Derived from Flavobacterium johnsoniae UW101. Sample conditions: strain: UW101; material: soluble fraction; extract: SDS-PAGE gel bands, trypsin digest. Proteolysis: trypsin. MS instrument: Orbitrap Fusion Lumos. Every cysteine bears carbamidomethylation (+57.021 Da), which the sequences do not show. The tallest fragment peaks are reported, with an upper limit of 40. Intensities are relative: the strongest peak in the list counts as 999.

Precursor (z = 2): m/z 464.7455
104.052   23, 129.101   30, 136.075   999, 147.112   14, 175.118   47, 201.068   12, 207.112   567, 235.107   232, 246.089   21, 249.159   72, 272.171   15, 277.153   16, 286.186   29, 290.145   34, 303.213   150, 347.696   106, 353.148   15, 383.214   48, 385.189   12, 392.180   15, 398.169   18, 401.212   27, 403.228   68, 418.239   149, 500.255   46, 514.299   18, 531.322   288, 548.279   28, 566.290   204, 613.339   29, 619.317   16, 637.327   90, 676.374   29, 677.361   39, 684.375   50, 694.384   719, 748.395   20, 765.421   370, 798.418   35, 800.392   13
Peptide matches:
#1 YAYIDRK (0.99)
Elemental formula: C43H65N11O12; Error: -5.3 ppm; Intensity explained: 85%; Cleavages seen: 6 of 6; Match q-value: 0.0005; Source protein: DNA-directed RNA polymerase subunit beta (rpoB, A5FIJ3); Residues: 189-195; Protein's organism: Flavobacterium johnsoniae; Observed mass: 927.476 Da
Labelled peaks: y1 +K = 147.112, y2 +R = 303.213, y3 +D = 418.239, y4 +I = 531.322, y5 +Y = 694.384, y5 2+ = 347.696, y6 +A = 765.421, y6 2+ = 383.214, b2 +YA = 235.107, b3 +Y = 398.169, y1-H2O = 129.101, y2-NH3 = 286.186, y3-NH3 = 401.212, y4-NH3 = 514.299, y5-H2O = 676.374, y5-NH3 = 677.361, y6-NH3 = 748.395, a2 = 207.112, int YI-CO = 249.159, int YI = 277.153, int YID = 392.180, int YIDR = 548.279, immonium Y = 136.075